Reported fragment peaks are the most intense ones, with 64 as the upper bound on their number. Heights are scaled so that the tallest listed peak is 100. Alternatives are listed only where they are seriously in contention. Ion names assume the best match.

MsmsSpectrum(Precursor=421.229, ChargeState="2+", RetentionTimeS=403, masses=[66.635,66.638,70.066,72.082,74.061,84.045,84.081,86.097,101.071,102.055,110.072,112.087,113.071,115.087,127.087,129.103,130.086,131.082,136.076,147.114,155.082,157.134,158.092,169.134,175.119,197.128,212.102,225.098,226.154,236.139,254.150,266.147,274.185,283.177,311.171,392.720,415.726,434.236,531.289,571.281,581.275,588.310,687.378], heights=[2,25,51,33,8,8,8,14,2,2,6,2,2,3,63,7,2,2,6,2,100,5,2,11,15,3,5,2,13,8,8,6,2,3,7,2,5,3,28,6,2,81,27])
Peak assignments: 175.119 [y1] | 434.236 [y4] | 531.289 [y5] | 266.147 [y5 2+] | 588.310 [y6] | 687.378 [y7] | 392.720 [y8 2+] | 155.082 [b2] | 254.150 [b3] | 311.171 [b4] | 158.092 [y1-NH3] | 571.281 [y6-NH3] | 236.139 [b3-H2O] | 127.087 [a2] | 226.154 [a3] | 283.177 [a4] | 169.134 [int. PV-CO] | 197.128 [int. PV] | 70.066 [Imm-P] | 72.082 [Imm-V] | 74.061 [Imm-T] | 112.087 [Imm-R-NH3]
What it could be:
* GPVGPSTAR (prob. 99%)
Molecular formula: C35H60N12O12
Share of listed intensity explained: 81%
Protein: Outer membrane protein beta-barrel domain-containing protein (MXAN_4025, Q1D569)
Location: 235-243
Precursor neutral mass: 840.443 Da
Order not shown by the fragments: S6-A8

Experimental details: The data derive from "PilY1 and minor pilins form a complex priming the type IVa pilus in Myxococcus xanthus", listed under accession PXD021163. The biological source of the sample is Myxococcus xanthus DK 1622. Sample conditions: strain: DK1622 derivative. Peptides were produced with trypsin as the protease. The instrument was Q Exactive.